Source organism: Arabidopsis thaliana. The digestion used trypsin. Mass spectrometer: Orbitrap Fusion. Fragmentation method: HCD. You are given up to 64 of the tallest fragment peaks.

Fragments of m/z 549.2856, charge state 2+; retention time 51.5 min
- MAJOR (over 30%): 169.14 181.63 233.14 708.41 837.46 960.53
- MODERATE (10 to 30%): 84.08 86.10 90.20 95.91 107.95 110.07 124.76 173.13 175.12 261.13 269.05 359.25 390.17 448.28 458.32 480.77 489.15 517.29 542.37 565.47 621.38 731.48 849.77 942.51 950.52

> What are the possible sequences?
M(+15.99)LESYVIAR
Assignment confidence: 99%
Not ruled out: none

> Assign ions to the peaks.
837.46 y7 | 233.14 a2 | 708.41 y6 | 621.38 y5 | 517.29 precursor-CH4SO++ | 458.32 y4 | 261.13 b2 | 359.25 y3 | 950.52 y8 | 86.10 immonium L/I | 175.12 y1 | 390.17 b3

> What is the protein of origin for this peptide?
Probable histone-arginine methyltransferase 1.3 (PRMT13, Q84W92), residues 268 to 276 (other genes whose proteins hold it: 2).